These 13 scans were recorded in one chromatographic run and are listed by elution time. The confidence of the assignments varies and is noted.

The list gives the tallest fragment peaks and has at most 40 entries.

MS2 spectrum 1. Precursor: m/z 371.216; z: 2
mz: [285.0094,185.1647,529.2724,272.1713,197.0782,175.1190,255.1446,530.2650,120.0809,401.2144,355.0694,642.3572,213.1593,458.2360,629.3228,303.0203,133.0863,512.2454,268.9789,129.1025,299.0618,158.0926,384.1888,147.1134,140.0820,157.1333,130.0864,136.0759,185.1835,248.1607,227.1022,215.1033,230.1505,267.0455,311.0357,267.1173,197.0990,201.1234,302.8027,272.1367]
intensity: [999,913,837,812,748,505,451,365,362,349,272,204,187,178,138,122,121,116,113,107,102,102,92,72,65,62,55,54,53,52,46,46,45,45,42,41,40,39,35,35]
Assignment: VLAGEPR - 0.99
Elemental formula: C32H56N10O10 | Monoisotopic mass: 740.4181 Da | Matched intensity: 53% | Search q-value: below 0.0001
Peak assignments: y1-NH3+ (158.0926) | y1+ (175.1190) | a2+ (185.1647) | b2+ (213.1593) | int(EP) (227.1022) | y2-NH3+ (255.1446) | y2+ (272.1713) | y3-NH3+ (384.1888) | y3+ (401.2144) | y4+ (458.2360) | y5-NH3+ (512.2454) | y5+ (529.2724) | y6+ (642.3572)

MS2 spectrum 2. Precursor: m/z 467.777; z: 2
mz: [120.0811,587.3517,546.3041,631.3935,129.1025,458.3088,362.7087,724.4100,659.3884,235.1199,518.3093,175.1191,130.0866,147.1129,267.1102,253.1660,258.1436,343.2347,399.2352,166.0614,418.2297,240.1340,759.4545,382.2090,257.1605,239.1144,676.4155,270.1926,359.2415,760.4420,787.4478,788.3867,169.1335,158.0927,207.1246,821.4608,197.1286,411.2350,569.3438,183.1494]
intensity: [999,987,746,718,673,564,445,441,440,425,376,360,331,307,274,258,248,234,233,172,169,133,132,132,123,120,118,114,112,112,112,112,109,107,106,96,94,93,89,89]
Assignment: IPHEVLAR - 0.99
Elemental formula: C42H71N13O11 | Monoisotopic mass: 933.5396 Da | Matched intensity: 30% | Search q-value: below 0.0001
Peak assignments: y1-NH3+ (158.0927) | y1+ (175.1191) | a2+ (183.1494) | y3+ (359.2415) | y6++ (362.7087) | y7++ (411.2350) | y4+ (458.3088) | y5-H2O+ (569.3438) | y5+ (587.3517) | y6+ (724.4100) | b7+ (760.4420) | y7+ (821.4608)

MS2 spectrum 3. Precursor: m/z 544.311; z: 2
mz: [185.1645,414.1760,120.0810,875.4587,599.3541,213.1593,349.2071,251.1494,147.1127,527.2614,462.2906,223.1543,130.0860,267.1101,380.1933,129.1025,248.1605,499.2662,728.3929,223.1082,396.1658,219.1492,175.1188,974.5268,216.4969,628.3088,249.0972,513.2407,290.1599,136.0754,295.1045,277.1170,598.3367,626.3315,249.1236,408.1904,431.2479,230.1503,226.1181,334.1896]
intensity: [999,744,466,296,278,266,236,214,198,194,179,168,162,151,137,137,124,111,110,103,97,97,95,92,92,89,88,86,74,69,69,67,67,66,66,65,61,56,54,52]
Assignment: IVFEHITTK - 0.99
Elemental formula: C51H82N12O14 | Monoisotopic mass: 1086.6073 Da | Matched intensity: 85% | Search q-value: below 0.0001
Peak assignments: immonium F (120.0810) | y1-H2O+ (129.1025) | y1-NH3+ (130.0860) | y1+ (147.1127) | a2+ (185.1645) | b2+ (213.1593) | int(HI-CO) (223.1543) | y2-H2O+ (230.1503) | y2+ (248.1605) | int(EH-H2O) (249.0972) | int(FE-CO) (249.1236) | int(HI) (251.1494) | int(EH) (267.1101) | int(FE) (277.1170) | y3+ (349.2071) | int(EHI) (380.1933) | int(FEH-H2O) (396.1658) | int(FEH) (414.1760) | y4+ (462.2906) | int(VFEH) (513.2407) | int(FEHI) (527.2614) | a5+ (598.3367) | y5+ (599.3541) | b5+ (626.3315) | y6+ (728.3929) | y7+ (875.4587) | y8+ (974.5268)

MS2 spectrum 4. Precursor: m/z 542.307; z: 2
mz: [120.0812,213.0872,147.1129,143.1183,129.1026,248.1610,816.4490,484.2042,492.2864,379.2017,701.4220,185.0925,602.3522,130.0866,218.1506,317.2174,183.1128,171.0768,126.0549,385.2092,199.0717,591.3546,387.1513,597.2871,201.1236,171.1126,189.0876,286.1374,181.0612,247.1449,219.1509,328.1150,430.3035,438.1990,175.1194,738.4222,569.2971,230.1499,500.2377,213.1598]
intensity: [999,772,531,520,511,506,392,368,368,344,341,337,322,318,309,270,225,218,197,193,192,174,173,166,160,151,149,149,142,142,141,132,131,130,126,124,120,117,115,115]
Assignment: AVPDVGDIVAK - 0.99
Elemental formula: C48H82N12O16 | Monoisotopic mass: 1082.5972 Da | Matched intensity: 45% | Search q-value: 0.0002
Peak assignments: y1-H2O+ (129.1026) | y1-NH3+ (130.0866) | a2+ (143.1183) | y1+ (147.1129) | b2+ (171.1126) | y2-NH3+ (201.1236) | y2+ (218.1506) | y3+ (317.2174) | int(VGDI) (385.2092) | int(DVGD) (387.1513) | y4+ (430.3035) | int(PDVGD) (484.2042) | int(PDVGDI) (597.2871) | y6+ (602.3522) | y7+ (701.4220) | y8+ (816.4490)
Further peaks fit a co-eluting peptide: ESEFVLMTK (2+, m/z 542.27): y2+ (248.1610) | y3+ (379.2017) | y4+ (492.2864) | y5+ (591.3546) | y6+ (738.4222)

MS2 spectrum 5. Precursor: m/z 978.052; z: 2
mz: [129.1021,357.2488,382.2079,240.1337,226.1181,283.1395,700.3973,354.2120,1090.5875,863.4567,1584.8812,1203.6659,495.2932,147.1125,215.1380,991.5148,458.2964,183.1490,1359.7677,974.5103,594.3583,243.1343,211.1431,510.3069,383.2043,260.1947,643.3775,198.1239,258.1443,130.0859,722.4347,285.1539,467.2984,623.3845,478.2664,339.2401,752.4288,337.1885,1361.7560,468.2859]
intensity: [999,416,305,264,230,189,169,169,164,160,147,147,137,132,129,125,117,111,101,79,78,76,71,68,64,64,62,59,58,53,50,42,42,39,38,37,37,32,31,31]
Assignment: IEKPQGVIVQYGGQTPLK - 0.99
Elemental formula: C89H147N23O26 | Monoisotopic mass: 1954.0888 Da | Matched intensity: 93% | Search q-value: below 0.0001
Peak assignments: y1-H2O+ (129.1021) | y1-NH3+ (130.0859) | y1+ (147.1125) | int(PL-CO) (183.1490) | int(PQ-CO) (198.1239) | int(PL) (211.1431) | a2+ (215.1380) | int(PQ) (226.1181) | int(EK-H2O) (240.1337) | b2+ (243.1343) | int(EK) (258.1443) | y2+ (260.1947) | int(PQG) (283.1395) | int(QGV) (285.1539) | y3-H2O+ (339.2401) | int(KPQ) (354.2120) | y3+ (357.2488) | int(PQGV) (382.2079) | y4+ (458.2964) | b4+ (468.2859) | int(PQGVI) (495.2932) | int(PQGVIV) (594.3583) | y6+ (643.3775) | y7+ (700.3973) | b7+ (752.4288) | y8+ (863.4567) | y9-NH3+ (974.5103) | y9+ (991.5148) | y10+ (1090.5875) | y11+ (1203.6659) | y13+ (1359.7677) | y15+ (1584.8812)

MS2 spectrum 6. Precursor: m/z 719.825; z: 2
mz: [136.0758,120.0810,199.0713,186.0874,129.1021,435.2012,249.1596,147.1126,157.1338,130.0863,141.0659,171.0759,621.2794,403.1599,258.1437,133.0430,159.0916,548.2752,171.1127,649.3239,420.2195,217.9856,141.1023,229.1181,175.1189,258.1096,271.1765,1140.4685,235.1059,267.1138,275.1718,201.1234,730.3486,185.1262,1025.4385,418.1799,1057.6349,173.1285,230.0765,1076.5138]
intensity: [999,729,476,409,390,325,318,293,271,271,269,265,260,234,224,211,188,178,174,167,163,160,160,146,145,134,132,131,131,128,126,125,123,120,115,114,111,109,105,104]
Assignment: GGALDFQEWC(+57.02)QK - 0.99
Elemental formula: C63H91N17O20S | Monoisotopic mass: 1437.6347 Da | Matched intensity: 41% | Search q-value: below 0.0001
Peak assignments: immonium F (120.0810) | y1-H2O+ (129.1021) | y1-NH3+ (130.0863) | immonium C(cam) (133.0430) | y1+ (147.1126) | immonium W (159.0916) | b3+ (186.0874) | y2-NH3+ (258.1437) | y2+ (275.1718) | y3-NH3+ (418.1799) | y3+ (435.2012) | y4+ (621.2794) | y7+ (1025.4385) | y8+ (1140.4685)

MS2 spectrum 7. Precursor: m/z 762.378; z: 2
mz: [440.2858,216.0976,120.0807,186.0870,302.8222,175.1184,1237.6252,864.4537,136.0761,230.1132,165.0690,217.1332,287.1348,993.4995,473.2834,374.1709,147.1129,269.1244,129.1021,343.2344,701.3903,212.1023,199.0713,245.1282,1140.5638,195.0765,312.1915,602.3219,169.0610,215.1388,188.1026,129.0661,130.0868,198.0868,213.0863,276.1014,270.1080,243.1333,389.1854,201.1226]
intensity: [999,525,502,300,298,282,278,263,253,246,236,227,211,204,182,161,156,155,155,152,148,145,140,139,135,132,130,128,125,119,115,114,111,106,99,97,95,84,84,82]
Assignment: GQTPFEYVEANIR - 0.99
Elemental formula: C68H102N18O22 | Monoisotopic mass: 1522.7416 Da | Matched intensity: 52% | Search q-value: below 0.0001
Peak assignments: immonium F (120.0807) | immonium Y (136.0761) | b2-NH3+ (169.0610) | y1+ (175.1184) | b2+ (186.0870) | int(QT-H2O) (212.1023) | int(PF-CO) (217.1332) | int(QT) (230.1132) | int(PF) (245.1282) | b3-H2O+ (269.1244) | b3-NH3+ (270.1080) | b3+ (287.1348) | int(PFE) (374.1709) | y4+ (473.2834) | y5+ (602.3219) | y6+ (701.3903) | y7+ (864.4537) | y8+ (993.4995) | y9+ (1140.5638) | y10+ (1237.6252)

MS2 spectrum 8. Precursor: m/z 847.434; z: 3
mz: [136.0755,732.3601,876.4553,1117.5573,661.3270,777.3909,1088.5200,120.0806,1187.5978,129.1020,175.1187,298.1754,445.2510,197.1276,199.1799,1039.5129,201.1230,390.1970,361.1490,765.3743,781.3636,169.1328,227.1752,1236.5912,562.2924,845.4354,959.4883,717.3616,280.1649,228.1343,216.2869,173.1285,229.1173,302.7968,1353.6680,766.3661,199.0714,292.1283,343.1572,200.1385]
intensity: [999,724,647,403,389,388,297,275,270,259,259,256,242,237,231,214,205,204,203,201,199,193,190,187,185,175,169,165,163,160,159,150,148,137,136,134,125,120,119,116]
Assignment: RYIESQVYQSVVENLASEQAAR - 0.90
Elemental formula: C109H174N32O38 | Monoisotopic mass: 2539.2667 Da | Matched intensity: 61% | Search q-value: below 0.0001
Peak assignments: immonium Y (136.0755) | y1+ (175.1187) | int(QV-CO) (200.1385) | int(VE-CO) (201.1230) | int(QV) (228.1343) | int(VE) (229.1173) | int(YQ) (292.1283) | int(VEN) (343.1572) | y4+ (445.2510) | b4+ (562.2924) | y6+ (661.3270) | y7+ (732.3601) | b6+ (777.3909) | y8+ (845.4354) | b7+ (876.4553) | y9+ (959.4883) | b8+ (1039.5129) | y10+ (1088.5200) | y11+ (1187.5978) | b10-H2O+ (1236.5912) | b11+ (1353.6680)

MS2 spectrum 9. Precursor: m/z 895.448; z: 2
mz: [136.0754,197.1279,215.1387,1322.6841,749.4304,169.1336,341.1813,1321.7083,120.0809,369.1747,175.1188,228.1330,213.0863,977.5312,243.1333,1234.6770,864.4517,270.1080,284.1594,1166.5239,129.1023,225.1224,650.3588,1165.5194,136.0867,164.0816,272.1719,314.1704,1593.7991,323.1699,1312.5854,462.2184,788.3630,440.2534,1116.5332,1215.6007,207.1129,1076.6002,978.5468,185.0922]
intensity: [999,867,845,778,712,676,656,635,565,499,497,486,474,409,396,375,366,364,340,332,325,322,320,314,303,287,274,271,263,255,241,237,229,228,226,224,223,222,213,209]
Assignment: LNSPVVTELM(+15.99)DLEDAK - 0.60
Peak assignments: y1-H2O+ (129.1023) | b2+ (228.1330) | y4+ (462.2184) | b11+ (1215.6007)

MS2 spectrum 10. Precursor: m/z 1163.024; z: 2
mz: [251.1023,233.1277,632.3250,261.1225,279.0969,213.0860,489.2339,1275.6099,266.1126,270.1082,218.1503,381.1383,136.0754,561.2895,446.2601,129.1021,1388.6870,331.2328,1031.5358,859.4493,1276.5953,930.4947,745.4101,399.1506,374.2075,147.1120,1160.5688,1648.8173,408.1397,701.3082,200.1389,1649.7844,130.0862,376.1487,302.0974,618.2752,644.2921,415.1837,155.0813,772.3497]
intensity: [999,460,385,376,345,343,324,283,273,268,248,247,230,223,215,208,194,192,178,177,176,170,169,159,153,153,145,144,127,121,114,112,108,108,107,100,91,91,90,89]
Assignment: DYEGPDPYLDETANIADDLAK - 0.99
Elemental formula: C101H149N23O40 | Monoisotopic mass: 2324.0332 Da | Matched intensity: 89% | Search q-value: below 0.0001
Peak assignments: y1-H2O+ (129.1021) | y1-NH3+ (130.0862) | immonium Y (136.0754) | y1+ (147.1120) | int(GP) (155.0813) | y2-H2O+ (200.1389) | int(PD) (213.0860) | y2+ (218.1503) | int(PY-CO) (233.1277) | a2+ (251.1023) | int(PY) (261.1225) | int(GPD) (270.1082) | b2+ (279.0969) | int(ADD) (302.0974) | y3+ (331.2328) | int(PYL) (374.2075) | int(DPY) (376.1487) | int(EGPD) (399.1506) | b3+ (408.1397) | int(IADD) (415.1837) | y4+ (446.2601) | int(DPYL) (489.2339) | y5+ (561.2895) | int(PYLDE) (618.2752) | y6+ (632.3250) | int(PDPYLD) (701.3082) | y7+ (745.4101) | y8+ (859.4493) | y9+ (930.4947) | y10+ (1031.5358) | y11+ (1160.5688) | y12+ (1275.6099) | y13+ (1388.6870) | y15+ (1648.8173)

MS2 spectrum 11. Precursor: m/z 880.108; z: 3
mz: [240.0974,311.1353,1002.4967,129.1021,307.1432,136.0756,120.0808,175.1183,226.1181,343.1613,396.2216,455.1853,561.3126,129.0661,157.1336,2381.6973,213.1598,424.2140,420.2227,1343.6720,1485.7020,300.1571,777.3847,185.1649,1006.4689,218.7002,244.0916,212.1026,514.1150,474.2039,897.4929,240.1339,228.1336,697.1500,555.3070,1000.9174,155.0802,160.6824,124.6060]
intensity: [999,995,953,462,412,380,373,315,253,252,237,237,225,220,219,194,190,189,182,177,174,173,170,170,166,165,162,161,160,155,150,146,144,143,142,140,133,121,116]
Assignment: (-17.03)-QQAIDAVEQHGIVFIDEVDKIC(+57.02)K - 0.90
Elemental formula: C116H184N30O38S | Monoisotopic mass: 2637.3109 Da | Matched intensity: 40% | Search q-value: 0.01
Peak assignments: immonium F (120.0808) | y1-H2O+ (129.1021) | a2+ (212.1026) | b2+ (240.0974) | y2+ (307.1432) | b3+ (311.1353) | a4+ (396.2216) | y3+ (420.2227) | b4+ (424.2140) | y8+ (1006.4689)

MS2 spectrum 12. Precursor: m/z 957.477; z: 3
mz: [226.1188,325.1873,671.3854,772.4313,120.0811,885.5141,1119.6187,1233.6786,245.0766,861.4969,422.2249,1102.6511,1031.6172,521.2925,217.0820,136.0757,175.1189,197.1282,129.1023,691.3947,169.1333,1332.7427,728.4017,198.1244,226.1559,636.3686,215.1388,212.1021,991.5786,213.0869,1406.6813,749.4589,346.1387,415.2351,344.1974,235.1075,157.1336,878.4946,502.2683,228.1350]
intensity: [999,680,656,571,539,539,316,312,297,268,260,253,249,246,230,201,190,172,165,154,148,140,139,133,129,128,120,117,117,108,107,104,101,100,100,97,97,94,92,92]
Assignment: FSENDTGVSPVFALGTEYAITPNIATR - 0.60
Peak assignments: immonium F (120.0811) | immonium Y (136.0757) | y1+ (175.1189) | b2+ (235.1075) | int(PNI) (325.1873) | int(PVF) (344.1974) | b3-H2O+ (346.1387) | int(PVFA) (415.2351) | y6+ (671.3854) | y7+ (772.4313) | y8+ (885.5141) | y10+ (1119.6187)
Further peaks fit a co-eluting peptide: DELPQVMAGLGIAVVSTSK (2+, m/z 958.01): b2+ (245.0766) | y4+ (422.2249) | y5+ (521.2925) | y7+ (691.3947) | y12+ (1102.6511)

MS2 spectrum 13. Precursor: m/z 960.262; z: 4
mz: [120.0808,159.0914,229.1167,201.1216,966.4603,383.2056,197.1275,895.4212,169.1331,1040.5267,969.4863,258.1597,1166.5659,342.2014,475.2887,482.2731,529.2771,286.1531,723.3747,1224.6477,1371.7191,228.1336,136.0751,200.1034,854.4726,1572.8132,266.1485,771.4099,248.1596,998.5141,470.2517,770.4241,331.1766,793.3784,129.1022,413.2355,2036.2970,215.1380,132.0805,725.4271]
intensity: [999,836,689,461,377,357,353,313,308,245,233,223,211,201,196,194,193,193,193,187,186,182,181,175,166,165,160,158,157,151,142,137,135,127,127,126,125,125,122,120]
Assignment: VEIAGPGFINIFLSPVWVAQQAEFALADEHLNITK - 0.90
Elemental formula: C180H273N43O50 | Monoisotopic mass: 3837.0141 Da | Matched intensity: 77% | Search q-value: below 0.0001
Peak assignments: immonium F (120.0808) | y1-H2O+ (129.1022) | immonium W (159.0914) | int(PV-CO) (169.1331) | int(PV) (197.1275) | int(AQ) (200.1034) | a2+ (201.1216) | int(IT) (215.1380) | int(IN) (228.1336) | b2+ (229.1167) | y2+ (248.1596) | int(VW-CO) (258.1597) | int(VW) (286.1531) | b3+ (342.2014) | int(PVW) (383.2056) | b4+ (413.2355) | b5+ (470.2517) | y4+ (475.2887) | int(PVWV) (482.2731) | int(PGFIN) (529.2771) | y6+ (725.4271) | b8+ (771.4099) | y7+ (854.4726) | y8+ (969.4863) | b10+ (998.5141) | y9+ (1040.5267) | y11+ (1224.6477) | y12+ (1371.7191)

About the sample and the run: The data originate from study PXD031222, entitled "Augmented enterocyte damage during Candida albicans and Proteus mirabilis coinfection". The study's record names Candida albicans and Proteus mirabilis HI4320. Sample conditions: strain: HI4320; medium: KBM cell culture medium; treatment: none (unconditioned medium); time: 5 h. The peptides result from digestion with trypsin. The data come from Q Exactive HF.